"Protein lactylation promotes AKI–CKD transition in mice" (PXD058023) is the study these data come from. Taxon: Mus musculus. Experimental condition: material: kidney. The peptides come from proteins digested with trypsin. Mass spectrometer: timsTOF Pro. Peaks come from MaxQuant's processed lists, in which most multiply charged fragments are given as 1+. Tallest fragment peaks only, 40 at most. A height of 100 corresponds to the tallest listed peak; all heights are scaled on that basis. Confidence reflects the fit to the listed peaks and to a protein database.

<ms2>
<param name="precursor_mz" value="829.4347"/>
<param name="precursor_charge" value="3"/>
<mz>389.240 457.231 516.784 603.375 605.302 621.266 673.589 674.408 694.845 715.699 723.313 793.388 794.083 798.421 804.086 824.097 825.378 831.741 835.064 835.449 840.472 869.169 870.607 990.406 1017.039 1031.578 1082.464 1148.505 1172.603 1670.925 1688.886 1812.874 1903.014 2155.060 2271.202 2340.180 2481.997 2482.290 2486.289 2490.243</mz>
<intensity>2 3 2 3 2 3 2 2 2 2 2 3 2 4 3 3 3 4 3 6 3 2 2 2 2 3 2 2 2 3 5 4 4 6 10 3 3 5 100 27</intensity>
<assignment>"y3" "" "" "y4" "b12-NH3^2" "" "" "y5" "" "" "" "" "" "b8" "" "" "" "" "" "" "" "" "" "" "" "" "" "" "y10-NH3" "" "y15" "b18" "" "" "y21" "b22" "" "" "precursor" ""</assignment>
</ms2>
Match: SQGAIQGRPPYAASAEEVAK(hib)ELK
Certainty: 35%
Next best: none found
Precursor neutral mass: 2485.282 Da